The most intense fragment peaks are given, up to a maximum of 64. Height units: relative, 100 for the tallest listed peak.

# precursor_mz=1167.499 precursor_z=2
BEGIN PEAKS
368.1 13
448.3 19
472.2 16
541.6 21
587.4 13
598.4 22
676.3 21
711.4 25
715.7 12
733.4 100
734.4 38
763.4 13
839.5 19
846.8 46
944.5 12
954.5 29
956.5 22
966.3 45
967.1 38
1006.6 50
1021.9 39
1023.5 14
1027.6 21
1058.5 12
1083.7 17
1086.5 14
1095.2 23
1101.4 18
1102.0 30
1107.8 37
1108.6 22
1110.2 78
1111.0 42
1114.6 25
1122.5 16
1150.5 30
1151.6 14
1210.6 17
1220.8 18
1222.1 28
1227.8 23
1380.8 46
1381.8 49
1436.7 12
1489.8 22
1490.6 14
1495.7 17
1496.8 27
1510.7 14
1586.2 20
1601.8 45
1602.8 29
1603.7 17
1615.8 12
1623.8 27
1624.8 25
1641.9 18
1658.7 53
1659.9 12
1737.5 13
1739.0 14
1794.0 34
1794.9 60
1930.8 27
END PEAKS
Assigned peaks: 733.4: y6 | 1110.2: y18++ | 1658.7: b14 | 1006.6: y8 | 1381.8: y11 isotope | 1380.8: y11 | 1601.8: b13 | 966.3: y16++ | 734.4: y6 isotope | 1107.8: y9 | 1794.0: y15 | 954.5: b8 | 1602.8: b13 isotope | 1623.8: y13 | 711.4: b6 | 1114.6: b9 | 1624.8: y13 isotope | 1227.8: b10 | 598.4: b5 | 676.3: y5 | 448.3: y3 | 839.5: b7 | 1220.8: y10 | 1495.7: y12 | 1210.6: b10-NH3 | 1086.5: a9 | 1659.9: b14 isotope
Plausible peptides:
1. DC(cam)QHGLQDC(cam)ITC(cam)LGPMWDK: very likely, 90%
Modified residues: carbamidomethylation on C2, carbamidomethylation on C9 and carbamidomethylation on C12
Molecular formula: C96H148N28O32S4
Species: Acanthamoeba castellanii
Stretches of unproven order: C2-Q3, C12-L13, P15-M16, W17-K19

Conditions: Species sampled: Acanthamoeba castellanii. The sample: strain: ATCC 30010; material: extracellular vesicles from culture supernatant; medium: PYG medium (proteose peptone yeast extract glucose); extract: exosome-like vesicle protein, trypsin digest, desalted. The proteins were cleaved with trypsin. Fragmentation: CID; instrument: LTQ Orbitrap. Low-resolution MS/MS; allow 0.5 m/z on fragment masses.